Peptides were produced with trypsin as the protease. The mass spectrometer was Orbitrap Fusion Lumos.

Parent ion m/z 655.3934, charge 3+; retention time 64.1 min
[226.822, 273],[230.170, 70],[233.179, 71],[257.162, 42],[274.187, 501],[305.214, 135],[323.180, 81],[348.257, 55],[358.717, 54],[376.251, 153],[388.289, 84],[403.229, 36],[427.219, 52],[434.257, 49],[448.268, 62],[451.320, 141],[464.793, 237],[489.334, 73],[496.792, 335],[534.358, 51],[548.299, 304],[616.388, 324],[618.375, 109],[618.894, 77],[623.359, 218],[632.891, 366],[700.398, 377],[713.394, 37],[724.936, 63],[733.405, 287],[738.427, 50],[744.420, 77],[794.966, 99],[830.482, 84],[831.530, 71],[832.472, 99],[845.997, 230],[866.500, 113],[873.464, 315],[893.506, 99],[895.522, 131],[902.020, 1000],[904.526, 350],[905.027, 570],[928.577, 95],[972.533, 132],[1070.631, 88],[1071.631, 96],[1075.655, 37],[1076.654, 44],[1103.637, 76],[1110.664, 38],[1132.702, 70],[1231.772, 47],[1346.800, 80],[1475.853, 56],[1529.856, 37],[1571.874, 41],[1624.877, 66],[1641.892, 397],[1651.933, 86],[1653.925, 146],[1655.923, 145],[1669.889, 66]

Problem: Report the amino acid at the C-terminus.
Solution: The residue is arginine (R).

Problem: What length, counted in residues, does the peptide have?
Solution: Peptide length = 12 residues.

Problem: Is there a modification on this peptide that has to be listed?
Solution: Yes, as follows: a TMTpro tag on the N-terminus, deamidation on N4 and a TMTpro tag on K6.

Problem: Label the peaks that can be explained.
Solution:
- 257.162: y2-NH3
- 274.187: y2
- 305.214: tag ion
- 348.257: a1
- 376.251: b1
- 403.229: y3
- 427.219: int PSIE
- 489.334: b2
- 616.388: y8++
- 618.375: b3
- 632.891: b6++
- 700.398: y6
- 724.936: b8++
- 733.405: b4
- 738.427: y10++
- 794.966: y11++
- 832.472: b5
- 845.997: b10++
- 895.522: b11++
- 1132.702: y7
- 1231.772: y8
- 1346.800: y9
- 1475.853: y10

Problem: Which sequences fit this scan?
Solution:
1. (tmtpro)-ALEN(deam)VK(tmtpro)PSIEVR (prob. 0.99)

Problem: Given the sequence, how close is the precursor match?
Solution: The error is -0.8 ppm relative to the theoretical m/z of 655.3939.

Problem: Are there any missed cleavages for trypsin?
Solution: None present.

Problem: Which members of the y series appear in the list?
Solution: y2, y3, y6, y7, y8, y9, y10 and y11.